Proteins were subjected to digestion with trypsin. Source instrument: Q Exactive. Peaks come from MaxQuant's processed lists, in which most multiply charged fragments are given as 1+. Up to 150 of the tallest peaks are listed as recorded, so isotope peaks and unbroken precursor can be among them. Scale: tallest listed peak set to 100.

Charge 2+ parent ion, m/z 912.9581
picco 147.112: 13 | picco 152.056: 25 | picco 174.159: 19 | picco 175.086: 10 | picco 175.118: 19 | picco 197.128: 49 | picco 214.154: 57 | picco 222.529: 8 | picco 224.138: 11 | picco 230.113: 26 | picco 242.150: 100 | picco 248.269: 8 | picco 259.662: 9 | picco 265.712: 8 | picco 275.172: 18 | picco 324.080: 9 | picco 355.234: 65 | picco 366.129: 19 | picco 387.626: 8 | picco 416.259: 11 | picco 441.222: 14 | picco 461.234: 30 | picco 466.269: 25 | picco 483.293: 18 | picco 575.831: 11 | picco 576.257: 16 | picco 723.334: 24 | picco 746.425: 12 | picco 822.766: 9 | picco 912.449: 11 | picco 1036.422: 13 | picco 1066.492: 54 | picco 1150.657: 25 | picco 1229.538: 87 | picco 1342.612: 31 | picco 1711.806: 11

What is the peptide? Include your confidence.
QLLQLYNTQFDGEAGK
Confidence: 99%

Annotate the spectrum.
y1 = 147.112, a2 = 214.154, b2-H2O = 224.138, int. TQ = 230.113, b2 = 242.150, y3 = 275.172, b3 = 355.234, y5 = 461.234, b4-NH3 = 466.269, b4 = 483.293, y6 = 576.257, y7 = 723.334, y10 = 1066.492, y11 = 1229.538, y12 = 1342.612